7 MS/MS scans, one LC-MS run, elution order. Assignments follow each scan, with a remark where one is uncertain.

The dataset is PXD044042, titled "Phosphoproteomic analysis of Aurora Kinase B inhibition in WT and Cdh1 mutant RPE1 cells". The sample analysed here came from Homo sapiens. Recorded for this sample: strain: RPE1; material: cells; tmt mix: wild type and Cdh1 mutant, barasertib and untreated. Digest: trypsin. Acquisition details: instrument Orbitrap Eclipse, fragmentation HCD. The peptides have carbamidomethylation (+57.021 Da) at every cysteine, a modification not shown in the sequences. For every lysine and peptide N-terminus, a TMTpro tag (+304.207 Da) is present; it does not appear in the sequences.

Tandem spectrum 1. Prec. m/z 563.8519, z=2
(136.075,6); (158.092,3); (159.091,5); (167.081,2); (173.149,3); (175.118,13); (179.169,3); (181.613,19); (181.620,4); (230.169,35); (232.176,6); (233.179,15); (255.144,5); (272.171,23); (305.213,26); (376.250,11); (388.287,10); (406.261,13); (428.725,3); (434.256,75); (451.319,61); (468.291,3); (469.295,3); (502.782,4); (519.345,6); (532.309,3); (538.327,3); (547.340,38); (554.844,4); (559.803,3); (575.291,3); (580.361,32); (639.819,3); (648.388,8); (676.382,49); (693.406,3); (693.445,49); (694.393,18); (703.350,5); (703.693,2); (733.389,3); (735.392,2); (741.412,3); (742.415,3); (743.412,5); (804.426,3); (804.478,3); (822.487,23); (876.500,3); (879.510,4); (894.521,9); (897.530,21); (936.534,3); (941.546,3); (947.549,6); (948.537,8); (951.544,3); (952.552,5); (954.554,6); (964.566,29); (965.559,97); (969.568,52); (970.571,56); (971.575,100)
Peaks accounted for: y1 = 175.118, y2 = 272.171, y4 = 468.291, b1 = 406.261, y1-NH3 = 158.092, y2-NH3 = 255.144, precursor-H2O^2 = 554.844, tag ion = 305.213
Leading candidate: TPRPVPR
Assignment confidence: low, 50%

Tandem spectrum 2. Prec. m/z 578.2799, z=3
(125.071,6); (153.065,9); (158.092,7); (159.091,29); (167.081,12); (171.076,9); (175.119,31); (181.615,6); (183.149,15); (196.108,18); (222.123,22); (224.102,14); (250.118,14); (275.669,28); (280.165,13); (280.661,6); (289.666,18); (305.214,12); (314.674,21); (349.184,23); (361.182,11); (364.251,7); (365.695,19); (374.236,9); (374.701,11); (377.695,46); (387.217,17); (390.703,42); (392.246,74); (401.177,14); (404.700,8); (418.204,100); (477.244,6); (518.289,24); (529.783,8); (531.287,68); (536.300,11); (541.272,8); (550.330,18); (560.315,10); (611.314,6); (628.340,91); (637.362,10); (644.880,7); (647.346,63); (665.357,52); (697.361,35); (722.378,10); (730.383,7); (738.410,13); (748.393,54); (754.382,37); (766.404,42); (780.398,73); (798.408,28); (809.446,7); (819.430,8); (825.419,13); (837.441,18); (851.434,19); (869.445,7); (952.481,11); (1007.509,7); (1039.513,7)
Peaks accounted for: y1 = 175.119, y3 = 361.182, y4 = 418.204, y5 = 531.287, y6 = 628.340, y6^2 = 314.674, b1 = 392.246, b3 = 665.357, b4 = 766.404, b5 = 837.441, y1-NH3 = 158.092, y4-NH3 = 401.177, y6-NH3 = 611.314, y7-H2O = 697.361, y7-H2O^2 = 349.184, y8-H3PO4 = 798.408, y9-H3PO4 = 869.445, b2-H2O = 560.315, b3-H2O = 647.346, b4-H2O = 748.393, b5-H2O = 819.430, b7-H3PO4 = 1007.509, a1 = 364.251, a2 = 550.330, a3 = 637.362, a4 = 738.410, a5 = 809.446, imm. W = 159.091, tag ion = 305.214
Leading candidate: SWSTAT(ph)SPLGGER
Assignment confidence: high, 90%

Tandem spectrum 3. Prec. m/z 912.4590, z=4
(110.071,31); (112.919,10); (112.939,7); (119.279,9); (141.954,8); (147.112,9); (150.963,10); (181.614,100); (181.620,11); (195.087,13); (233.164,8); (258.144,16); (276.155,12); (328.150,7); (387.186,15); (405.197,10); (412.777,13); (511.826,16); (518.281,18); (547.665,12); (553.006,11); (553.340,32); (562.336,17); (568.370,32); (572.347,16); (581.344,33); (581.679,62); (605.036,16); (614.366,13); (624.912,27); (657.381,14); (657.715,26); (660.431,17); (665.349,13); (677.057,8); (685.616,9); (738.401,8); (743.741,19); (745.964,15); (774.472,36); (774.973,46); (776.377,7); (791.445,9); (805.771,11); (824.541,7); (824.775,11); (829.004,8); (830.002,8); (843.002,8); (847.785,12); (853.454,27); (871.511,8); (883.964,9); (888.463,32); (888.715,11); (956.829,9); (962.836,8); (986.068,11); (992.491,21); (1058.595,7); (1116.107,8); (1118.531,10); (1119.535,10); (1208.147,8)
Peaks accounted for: none
Leading candidate: none found

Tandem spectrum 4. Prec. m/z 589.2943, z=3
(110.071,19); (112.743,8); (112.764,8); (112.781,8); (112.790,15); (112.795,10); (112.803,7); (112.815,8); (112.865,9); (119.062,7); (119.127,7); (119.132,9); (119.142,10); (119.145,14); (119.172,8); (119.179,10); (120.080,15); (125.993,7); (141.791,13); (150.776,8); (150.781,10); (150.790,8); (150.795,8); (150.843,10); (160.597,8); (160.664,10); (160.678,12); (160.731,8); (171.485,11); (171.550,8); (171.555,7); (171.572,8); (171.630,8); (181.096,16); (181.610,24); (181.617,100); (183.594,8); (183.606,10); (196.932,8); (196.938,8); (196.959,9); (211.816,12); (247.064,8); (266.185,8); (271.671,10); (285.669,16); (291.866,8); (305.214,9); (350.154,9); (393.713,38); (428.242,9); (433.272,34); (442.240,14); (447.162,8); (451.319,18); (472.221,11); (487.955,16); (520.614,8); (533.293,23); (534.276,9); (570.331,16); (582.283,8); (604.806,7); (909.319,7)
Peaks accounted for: none
Leading candidate: no peptide assigned

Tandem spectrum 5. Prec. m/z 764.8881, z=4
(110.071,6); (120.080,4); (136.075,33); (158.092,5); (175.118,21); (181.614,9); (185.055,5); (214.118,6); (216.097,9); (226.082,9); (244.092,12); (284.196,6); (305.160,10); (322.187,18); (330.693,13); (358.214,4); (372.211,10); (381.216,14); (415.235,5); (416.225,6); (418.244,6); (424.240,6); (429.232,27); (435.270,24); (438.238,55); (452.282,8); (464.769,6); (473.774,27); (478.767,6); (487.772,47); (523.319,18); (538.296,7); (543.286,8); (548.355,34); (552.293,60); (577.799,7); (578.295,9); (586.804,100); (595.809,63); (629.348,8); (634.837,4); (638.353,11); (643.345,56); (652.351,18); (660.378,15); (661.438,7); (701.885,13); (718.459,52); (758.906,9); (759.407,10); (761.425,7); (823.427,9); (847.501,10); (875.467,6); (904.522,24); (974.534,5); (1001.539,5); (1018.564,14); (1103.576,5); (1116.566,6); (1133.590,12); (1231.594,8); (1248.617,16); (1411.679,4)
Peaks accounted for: none
Leading candidate: unidentified

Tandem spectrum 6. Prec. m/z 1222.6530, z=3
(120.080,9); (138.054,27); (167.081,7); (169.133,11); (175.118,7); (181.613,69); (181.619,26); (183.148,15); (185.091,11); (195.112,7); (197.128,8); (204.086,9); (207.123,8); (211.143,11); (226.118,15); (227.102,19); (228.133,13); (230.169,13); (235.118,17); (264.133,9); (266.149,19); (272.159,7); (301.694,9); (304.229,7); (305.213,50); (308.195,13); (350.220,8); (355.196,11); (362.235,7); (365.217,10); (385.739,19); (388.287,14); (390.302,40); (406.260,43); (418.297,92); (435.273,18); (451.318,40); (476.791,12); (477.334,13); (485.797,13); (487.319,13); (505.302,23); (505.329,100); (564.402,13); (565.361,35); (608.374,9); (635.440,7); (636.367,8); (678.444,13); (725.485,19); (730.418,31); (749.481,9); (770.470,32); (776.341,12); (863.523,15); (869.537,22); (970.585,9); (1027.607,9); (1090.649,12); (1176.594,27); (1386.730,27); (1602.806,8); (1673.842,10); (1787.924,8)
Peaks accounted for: y1 = 175.118, y6 = 730.418, y10 = 1176.594, y12 = 1386.730, y14 = 1602.806, y15 = 1673.842, b1 = 418.297, b4 = 725.485, a1 = 390.302, internal LAS = 272.159, internal PPL = 308.195, imm. F = 120.080, tag ion = 305.213
Leading candidate: LPPLPS(ph)LTSQPHQVLASEPIPFSDLQQVSR
Assignment confidence: moderate, 65%
Close rivals: LPPLPSLT(ph)SQPHQVLASEPIPFSDLQQVSR (very low, 10%); LPPLPSLTS(ph)QPHQVLASEPIPFSDLQQVSR (very low, 10%)

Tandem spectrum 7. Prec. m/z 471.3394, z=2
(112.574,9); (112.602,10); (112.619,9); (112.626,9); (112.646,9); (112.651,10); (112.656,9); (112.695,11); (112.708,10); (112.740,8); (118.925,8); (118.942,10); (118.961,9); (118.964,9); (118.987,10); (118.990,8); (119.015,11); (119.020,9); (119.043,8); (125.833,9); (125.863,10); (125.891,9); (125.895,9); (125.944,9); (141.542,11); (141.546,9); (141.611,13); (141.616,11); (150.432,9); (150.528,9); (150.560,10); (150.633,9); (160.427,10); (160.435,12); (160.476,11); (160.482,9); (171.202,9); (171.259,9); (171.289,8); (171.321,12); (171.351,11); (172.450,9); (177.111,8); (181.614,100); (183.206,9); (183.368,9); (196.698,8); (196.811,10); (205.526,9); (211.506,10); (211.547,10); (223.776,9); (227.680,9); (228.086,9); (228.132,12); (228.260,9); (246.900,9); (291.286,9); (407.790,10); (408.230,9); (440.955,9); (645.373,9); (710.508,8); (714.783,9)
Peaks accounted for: none
Leading candidate: no reliable match